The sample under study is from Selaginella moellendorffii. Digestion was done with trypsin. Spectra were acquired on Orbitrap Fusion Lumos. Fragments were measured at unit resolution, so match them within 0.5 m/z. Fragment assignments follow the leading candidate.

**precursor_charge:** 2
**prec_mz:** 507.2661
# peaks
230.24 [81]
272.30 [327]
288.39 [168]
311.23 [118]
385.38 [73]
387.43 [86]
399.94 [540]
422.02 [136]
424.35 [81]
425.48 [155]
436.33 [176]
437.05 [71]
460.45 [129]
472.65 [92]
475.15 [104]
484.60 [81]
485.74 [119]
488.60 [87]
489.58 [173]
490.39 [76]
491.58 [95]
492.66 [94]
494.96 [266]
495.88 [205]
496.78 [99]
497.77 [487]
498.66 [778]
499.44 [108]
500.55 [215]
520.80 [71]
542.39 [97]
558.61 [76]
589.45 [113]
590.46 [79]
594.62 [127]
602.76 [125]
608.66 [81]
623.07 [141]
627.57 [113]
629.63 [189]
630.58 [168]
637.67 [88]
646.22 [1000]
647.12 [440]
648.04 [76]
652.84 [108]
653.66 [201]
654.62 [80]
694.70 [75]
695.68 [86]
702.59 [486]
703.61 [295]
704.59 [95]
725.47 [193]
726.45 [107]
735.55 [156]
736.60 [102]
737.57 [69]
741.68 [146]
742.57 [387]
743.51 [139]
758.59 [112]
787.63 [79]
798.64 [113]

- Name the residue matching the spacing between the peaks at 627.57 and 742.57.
  The gap equals 115.00 and corresponds to aspartate (D), which has a residue mass of 115.03.

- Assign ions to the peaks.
    272.30 y2
  387.43 y3
  500.55 y4
  629.63 y5
  758.59 y6
  385.38 b4
  627.57 b6
  742.57 b7
  498.66 prec-18(2+)
  743.51 b7 isotope

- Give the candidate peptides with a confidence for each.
  AALEEIDPR
Probability correct: 99%